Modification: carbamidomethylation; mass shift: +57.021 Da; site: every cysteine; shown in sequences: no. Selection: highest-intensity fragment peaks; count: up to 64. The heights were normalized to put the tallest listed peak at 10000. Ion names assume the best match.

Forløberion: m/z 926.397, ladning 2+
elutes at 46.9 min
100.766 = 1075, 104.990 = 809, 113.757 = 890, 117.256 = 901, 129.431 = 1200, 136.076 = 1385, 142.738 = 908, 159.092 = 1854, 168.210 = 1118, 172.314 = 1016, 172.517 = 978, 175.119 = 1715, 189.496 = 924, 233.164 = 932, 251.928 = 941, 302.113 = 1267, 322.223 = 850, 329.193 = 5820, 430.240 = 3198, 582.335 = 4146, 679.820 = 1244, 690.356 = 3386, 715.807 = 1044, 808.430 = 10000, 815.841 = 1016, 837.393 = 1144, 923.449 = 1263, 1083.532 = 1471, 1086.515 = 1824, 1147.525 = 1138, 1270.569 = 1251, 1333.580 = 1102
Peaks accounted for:
175.119	y1 +R
329.193	y3 +PG
582.335	y6 +PGV
808.430	y8 +PE
923.449	y9 +D
1086.515	y10 +Y
302.113	b2 +WD
136.076	imm(Y)
159.092	imm(W)
Call: WDADDYYDPEPGVPGR (90%)
Chemical formula: C83H110N20O29 | Matched intensity: 51% | Source protein: Probable multifunctional mycocerosic acid synthase membrane-associated Mas (mas, I6Y231) | Location: 46-61 | Organism: Mycobacterium tuberculosis | Order taken from the database: W1-D2, A3-Y6, P9-E10, P11-V13, P14-G15

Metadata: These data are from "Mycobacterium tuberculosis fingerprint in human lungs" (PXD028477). The study's record names Homo sapiens and Mycobacterium tuberculosis H37Rv. Sample conditions: material: exhaled breath condensate; extract: total protein, trypsin digest. Peptides were produced with trypsin as the protease. Instrument | Q Exactive HF-X.